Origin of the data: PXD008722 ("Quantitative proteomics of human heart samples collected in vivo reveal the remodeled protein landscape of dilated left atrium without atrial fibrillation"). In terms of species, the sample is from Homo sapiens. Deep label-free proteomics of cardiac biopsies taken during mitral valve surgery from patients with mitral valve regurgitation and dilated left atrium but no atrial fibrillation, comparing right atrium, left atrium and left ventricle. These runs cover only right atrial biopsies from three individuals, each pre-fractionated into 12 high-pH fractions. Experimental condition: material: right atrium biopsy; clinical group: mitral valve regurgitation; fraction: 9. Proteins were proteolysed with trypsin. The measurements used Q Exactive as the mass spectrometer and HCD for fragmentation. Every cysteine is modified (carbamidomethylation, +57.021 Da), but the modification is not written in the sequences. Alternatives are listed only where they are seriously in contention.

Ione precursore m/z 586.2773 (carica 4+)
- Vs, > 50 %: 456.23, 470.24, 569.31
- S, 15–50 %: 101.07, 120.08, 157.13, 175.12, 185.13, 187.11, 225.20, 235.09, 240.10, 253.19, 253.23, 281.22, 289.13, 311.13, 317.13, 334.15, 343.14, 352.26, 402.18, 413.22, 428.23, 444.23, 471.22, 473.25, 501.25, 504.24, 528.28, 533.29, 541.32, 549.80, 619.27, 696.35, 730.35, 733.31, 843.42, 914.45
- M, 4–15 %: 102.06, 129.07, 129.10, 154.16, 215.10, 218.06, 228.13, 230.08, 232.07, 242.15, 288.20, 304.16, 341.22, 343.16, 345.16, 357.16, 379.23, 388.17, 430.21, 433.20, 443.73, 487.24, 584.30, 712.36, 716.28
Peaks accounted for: y1+ = 175.12, y2+ = 304.16, y3+ = 433.20, y4+ = 504.24, y5+ = 619.27, y6+ = 733.31, b2+ = 230.08, b3+ = 343.16, b4+ = 471.22, b5+ = 584.30, b6+ = 712.36, y6-NH3+ = 716.28, Q immonium = 101.07, E immonium = 102.06
Peptide: NDLQLQVQAEQDNLNDAEER
Certainty: almost certain, 99%
Next best: -
Calculated monoisotopic mass: 2341.0782 Da
Error: +0.8 ppm
Matched intensity: 17%
Cleavages seen: 11 of 19
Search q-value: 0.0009
Source protein: Myosin-6 (MYH6, P13533)
Organism: Homo sapiens
Neutral mass: 2341.080 Da